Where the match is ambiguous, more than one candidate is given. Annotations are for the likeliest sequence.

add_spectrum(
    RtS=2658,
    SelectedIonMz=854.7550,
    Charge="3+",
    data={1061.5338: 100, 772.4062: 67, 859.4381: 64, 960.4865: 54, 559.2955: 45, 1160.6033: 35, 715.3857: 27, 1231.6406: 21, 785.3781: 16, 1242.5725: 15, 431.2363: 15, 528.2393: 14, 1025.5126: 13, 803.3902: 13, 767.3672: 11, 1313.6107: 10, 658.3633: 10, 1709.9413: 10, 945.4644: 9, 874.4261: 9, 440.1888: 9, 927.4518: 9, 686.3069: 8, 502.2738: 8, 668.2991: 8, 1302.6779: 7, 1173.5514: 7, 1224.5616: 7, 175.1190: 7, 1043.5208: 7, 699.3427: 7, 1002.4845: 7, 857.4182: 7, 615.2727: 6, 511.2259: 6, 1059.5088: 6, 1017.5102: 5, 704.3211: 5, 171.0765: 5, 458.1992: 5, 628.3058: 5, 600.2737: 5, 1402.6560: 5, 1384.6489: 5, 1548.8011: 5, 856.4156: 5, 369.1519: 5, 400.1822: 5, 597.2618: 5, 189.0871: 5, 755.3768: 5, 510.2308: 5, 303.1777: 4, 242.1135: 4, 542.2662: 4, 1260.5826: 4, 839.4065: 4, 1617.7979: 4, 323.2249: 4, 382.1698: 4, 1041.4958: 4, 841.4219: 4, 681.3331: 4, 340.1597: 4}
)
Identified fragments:
- y1, 175.12
- y3, 303.18
- y5, 431.24
- y6, 502.27
- y7, 559.30
- y8, 658.36
- y9, 715.39
- y10, 772.41
- y11, 859.44
- y12, 960.49
- y13, 1061.53
- y14, 1160.60
- y15, 1231.64
- y16, 1302.68
- y21, 1617.80
- b2, 189.09
- b9, 704.32
- b10, 803.39
- b11, 874.43
- b12, 945.46
- b13, 1002.48
- b14, 1059.51
- b16, 1173.55
- b17, 1260.58
- b19, 1402.66
- y7-NH3, 542.27
- y10-NH3, 755.38
- y11-H2O, 841.42
- y13-H2O, 1043.52
- b2-H2O, 171.08
- b3-H2O, 242.11
- b5-H2O, 400.18
- b7-H2O, 528.24
- b8-H2O, 615.27
- b9-H2O, 686.31
- b10-H2O, 785.38
- b11-H2O, 856.42
- b12-H2O, 927.45
- b14-H2O, 1041.50
- b17-H2O, 1242.57
- b18-H2O, 1313.61
- b19-H2O, 1384.65
Candidates, best first:
1) STAGTGASAVAAGGGGSAAVTTSGGVGAGAGAR: 0.99
Elemental formula: C101H172N36O42 | Theoretical neutral mass: 2561.2430 Da | Mass error: +0.1 ppm | Bond coverage: 22 of 32 | From protein: Arf-GAP with GTPase, ANK repeat and PH domain-containing protein 2 (Agap2, Q8CGU4) | Residues: 226-258 | Measured neutral mass: 2561.243 Da | Order not fixed by the main ion series: S1-T2, A3-A9, G29-A30, G31-A32

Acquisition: Organism of origin: Rattus norvegicus. Experimental condition: material: hippocampus; time: young adult (8 weeks old at start); tmt mix: ethanol gavage and water gavage rats; fraction: 5. Proteolysis was carried out with trypsin. Acquired on Q Exactive HF.